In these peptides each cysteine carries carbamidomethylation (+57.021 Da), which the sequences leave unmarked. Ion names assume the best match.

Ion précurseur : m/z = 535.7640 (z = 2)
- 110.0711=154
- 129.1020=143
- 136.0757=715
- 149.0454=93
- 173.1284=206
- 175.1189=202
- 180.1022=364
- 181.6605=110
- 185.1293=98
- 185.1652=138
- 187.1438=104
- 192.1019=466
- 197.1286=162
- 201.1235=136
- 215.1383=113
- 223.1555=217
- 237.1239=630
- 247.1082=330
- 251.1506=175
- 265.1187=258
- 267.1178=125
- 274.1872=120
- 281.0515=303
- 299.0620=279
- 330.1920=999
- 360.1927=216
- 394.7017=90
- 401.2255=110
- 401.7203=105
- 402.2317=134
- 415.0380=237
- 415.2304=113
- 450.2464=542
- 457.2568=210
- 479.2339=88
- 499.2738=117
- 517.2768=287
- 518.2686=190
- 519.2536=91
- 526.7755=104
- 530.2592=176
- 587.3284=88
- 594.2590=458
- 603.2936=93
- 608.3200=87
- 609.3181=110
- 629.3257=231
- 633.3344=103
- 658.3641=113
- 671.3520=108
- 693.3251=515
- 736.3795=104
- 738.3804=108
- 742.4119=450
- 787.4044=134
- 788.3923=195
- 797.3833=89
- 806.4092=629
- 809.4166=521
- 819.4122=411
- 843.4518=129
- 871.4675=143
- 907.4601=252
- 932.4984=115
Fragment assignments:
479.2339	y4
594.2590	y5
693.3251	y6
806.4092	y7
907.4601	y8
265.1187	b2
129.1020	y1-H2O
415.2304	y4-CH4SO
530.2592	y5-CH4SO
629.3257	y6-CH4SO
742.4119	y7-CH4SO
788.3923	y7-H2O
394.7017	y7-H2O++
247.1082	b2-H2O
360.1927	b3-H2O
237.1239	a2
136.0757	immonium Y
Best hit: YTLVDM[Oxidation]ANK [0.99]
Modifications: oxidation on M6; Elemental formula: C46H75N11O16S; Precursor mass error: +1.9 ppm; Intensity explained: 38%; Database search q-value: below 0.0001; Protein match: Serine/threonine-protein kinase PknG (pknG, P9WI73); Protein positions: 735-743; Taxon: Mycobacterium tuberculosis; Measured neutral mass: 1069.513 Da

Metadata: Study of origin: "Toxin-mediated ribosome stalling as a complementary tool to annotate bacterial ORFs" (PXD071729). The sample was prepared from Mycobacterium tuberculosis H37Rv. The enzyme used for digestion was trypsin. Acquisition instrument: Orbitrap Eclipse.